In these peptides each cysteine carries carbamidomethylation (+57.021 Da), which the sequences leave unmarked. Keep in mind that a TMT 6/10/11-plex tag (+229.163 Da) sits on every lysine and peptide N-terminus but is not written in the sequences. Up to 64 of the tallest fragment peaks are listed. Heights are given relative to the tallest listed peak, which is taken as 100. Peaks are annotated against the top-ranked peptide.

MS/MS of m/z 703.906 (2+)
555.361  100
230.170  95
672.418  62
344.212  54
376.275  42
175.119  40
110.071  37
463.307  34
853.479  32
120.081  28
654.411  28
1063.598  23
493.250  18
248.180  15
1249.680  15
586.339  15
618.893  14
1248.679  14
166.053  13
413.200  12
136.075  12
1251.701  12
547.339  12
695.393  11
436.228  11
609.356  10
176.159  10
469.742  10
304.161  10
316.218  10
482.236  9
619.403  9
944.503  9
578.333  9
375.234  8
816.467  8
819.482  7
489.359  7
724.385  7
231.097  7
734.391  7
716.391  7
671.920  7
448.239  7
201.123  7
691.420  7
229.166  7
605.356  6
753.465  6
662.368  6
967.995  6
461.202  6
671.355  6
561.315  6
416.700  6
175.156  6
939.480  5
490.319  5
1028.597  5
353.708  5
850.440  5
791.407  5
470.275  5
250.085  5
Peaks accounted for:
376.275,y1 +K
463.307,y2 +S
578.333,y3 +D
691.420,y4 +L
819.482,y5 +Q
1063.598,y7 +PF
344.212,b1 +N
716.391,b4 +PFQ
944.503,b6 +LD
316.218,a1
695.393,precursor-NH3²⁺
120.081,immonium F
230.170,cleaved tag
Call: NPFQLDSK (prob. 99%)
Modifications: only the fixed ones
Formula: C58[13C]8H105N13[15N]2O18
Intensity explained: 33%
Bonds covered: 6 of 7
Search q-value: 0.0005
Protein match: Pyruvate:ferredoxin oxidoreductase (nifJ, A0ABX6NC80)
Species: Oceanidesulfovibrio marinus
Residues whose order the peaks leave open: P2-F3

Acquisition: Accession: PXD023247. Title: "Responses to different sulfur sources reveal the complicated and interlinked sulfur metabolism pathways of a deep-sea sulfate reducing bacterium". Source species: Oceanidesulfovibrio marinus. Conditions of this sample: run type: fraction series; strain: CS1; material: cells. Enzymatic digestion was performed using trypsin. Peptides were fragmented with HCD and the spectra were recorded on Q Exactive Plus.